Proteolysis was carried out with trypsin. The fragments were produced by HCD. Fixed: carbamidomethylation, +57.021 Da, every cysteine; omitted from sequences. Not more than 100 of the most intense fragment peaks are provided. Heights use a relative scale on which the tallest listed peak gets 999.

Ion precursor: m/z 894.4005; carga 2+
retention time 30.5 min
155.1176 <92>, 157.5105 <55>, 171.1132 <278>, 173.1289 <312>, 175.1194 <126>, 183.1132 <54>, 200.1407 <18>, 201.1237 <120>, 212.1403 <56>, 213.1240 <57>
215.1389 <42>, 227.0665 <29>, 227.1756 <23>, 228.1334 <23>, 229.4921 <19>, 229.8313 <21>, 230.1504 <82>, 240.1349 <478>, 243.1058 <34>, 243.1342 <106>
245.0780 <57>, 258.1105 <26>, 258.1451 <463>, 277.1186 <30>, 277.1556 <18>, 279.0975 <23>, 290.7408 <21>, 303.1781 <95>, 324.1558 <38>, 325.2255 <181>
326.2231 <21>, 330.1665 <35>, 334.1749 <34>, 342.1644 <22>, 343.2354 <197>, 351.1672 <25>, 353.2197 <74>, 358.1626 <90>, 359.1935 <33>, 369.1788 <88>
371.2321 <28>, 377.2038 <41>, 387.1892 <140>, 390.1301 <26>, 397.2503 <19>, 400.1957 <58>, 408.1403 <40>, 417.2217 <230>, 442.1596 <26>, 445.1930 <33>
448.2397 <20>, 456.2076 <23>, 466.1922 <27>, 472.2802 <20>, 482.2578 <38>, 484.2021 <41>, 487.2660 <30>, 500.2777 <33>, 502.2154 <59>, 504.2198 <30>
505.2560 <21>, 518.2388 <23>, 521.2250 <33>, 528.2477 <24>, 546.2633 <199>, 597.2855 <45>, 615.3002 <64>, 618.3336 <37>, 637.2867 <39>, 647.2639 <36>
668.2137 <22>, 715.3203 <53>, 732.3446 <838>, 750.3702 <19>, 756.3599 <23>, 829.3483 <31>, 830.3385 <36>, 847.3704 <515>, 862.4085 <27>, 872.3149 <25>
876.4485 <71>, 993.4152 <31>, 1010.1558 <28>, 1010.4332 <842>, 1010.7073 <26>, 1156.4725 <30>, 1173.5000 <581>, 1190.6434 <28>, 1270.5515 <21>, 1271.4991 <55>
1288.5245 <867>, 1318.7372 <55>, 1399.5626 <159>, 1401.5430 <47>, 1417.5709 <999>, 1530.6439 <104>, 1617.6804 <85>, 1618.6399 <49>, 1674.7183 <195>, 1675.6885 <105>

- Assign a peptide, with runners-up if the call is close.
  IGSIEDYYDWENQR
Confidence: 0.99

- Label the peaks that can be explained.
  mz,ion
1417.5709,y10
1288.5245,y9
1010.4332,y7
732.3446,y5
1173.5000,y8
847.3704,y6
240.1349,b3-H2O
258.1451,b3
173.1289,int. SI-CO
171.1132,b2
417.2217,y3
546.2633,y4
343.2354,a4
1674.7183,y13
1399.5626,y10-H2O
387.1892,int. GSIE
175.1194,y1
201.1237,int. SI
243.1342,int. IE
1530.6439,y11
303.1781,y2
358.1626,int. IED
1617.6804,y12
230.1504,a3
353.2197,b4-H2O
615.3002,b6
400.1957,y3-NH3
245.0780,int. ED
1271.4991,y9-NH3
183.1132,int. SI-H2O
715.3203,y5-NH3
597.2855,b6-H2O
215.1389,int. IE-CO
408.1403,int. EDY
482.2578,b5-H2O
830.3385,y6-NH3
330.1665,int. SIE
521.2250,int. IEDY
445.1930,int. SIED
500.2777,b5
993.4152,y7-NH3
1156.4725,y8-NH3
227.0665,int. ED-H2O
371.2321,b4
390.1301,int. EDY-H2O
442.1596,int. DYY
279.0975,int. DY
472.2802,a5

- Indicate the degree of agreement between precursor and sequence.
  The calculated value is m/z 894.3972, and the resulting error is +3.7 ppm.

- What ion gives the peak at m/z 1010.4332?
  m/z 1010.4332 is assigned as y7, that is, the last 7 residues (YDWENQR), charge 1+.